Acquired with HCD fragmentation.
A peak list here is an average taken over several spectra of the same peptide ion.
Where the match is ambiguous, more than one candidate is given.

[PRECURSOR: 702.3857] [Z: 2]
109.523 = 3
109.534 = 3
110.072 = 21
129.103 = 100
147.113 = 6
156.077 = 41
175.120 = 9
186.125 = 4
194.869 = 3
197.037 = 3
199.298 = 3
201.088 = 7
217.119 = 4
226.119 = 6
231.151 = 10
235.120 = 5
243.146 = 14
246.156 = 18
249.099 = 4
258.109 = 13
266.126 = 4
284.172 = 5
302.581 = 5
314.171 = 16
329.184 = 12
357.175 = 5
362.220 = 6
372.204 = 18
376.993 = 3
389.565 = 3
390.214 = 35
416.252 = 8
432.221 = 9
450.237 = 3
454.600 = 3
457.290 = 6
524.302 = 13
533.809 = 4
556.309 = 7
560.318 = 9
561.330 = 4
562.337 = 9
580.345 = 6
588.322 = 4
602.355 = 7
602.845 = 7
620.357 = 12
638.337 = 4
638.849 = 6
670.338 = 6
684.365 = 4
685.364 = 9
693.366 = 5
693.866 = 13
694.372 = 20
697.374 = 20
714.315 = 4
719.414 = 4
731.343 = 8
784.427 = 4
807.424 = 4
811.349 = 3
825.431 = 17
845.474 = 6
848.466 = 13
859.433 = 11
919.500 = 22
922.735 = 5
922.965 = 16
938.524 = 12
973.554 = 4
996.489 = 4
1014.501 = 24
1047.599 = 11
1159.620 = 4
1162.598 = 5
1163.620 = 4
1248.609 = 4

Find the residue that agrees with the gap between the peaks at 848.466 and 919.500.
The interval measures 71.034 and matches alanine (A), residue mass 71.037.

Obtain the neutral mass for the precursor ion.
A neutral mass of 1402.757 Da follows from (m/z − 1.00728) × 2.

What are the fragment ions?
y1 at 147.113, y4 at 457.290, y5 at 620.357, y6 at 719.414, y7 at 848.466, y8 at 919.500, y9 at 1047.599, y9++ at 524.302, y11++ at 602.355, b2 at 201.088, b3 at 258.109, b4 at 357.175, b6 at 556.309, b7 at 685.364, b8 at 784.427, y1-H2O at 129.103, a4 at 329.184, precursor-NH3++ at 693.866, precursor-NH3++ isotope at 694.372

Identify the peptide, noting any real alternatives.
1) AEGVKAEVYGRPK, very strong

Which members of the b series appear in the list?
b2, b3, b4, b6, b7 and b8.

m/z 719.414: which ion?
The ion at m/z 719.414 is y6, corresponding to the last 6 residues (VYGRPK), charge 1+.

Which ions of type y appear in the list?
y1, y4, y5, y6, y7, y8, y9 and y11.